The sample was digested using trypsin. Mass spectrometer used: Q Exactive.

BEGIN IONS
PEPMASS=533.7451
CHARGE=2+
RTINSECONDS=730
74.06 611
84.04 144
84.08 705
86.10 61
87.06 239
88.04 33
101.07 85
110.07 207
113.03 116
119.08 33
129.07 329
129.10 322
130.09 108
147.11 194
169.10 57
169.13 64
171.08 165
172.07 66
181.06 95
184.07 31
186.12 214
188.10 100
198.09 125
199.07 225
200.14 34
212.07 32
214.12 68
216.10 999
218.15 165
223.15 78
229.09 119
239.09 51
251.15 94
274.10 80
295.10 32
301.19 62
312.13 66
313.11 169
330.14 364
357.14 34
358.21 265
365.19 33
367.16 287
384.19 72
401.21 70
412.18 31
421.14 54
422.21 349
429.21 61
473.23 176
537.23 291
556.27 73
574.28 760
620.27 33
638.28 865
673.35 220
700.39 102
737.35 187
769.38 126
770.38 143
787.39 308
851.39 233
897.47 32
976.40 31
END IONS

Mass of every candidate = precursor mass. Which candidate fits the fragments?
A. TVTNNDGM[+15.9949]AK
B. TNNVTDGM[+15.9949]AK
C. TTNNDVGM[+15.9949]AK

B. Totals of matched b and y ions: 5 for A, 11 for B and 4 for C.

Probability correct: 99%
Annotated peaks:
216.10: b2
638.28: y6
574.28: y6-CH4SO
84.08: imm K-NH3
74.06: a1
330.14: b3
422.21: y4
129.10: y1-H2O
787.39: y8-CH4SO
537.23: y5
358.21: y4-CH4SO
87.06: imm N
851.39: y8
199.07: b2-NH3
673.35: y7-CH4SO
186.12: internal NV-CO
147.11: y1
737.35: y7
473.23: y5-CH4SO
313.11: b3-NH3
218.15: y2
198.09: b2-H2O
229.09: internal NN
130.09: y1-NH3
188.10: a2
274.10: internal TDG
401.21: a4
214.12: internal NV
312.13: b3-H2O
301.19: y3-CH4SO
429.21: b4
421.14: internal TDGM[+15.9949]
200.14: y2-H2O
88.04: imm D
365.19: y3
620.27: y6-H2O
412.18: b4-NH3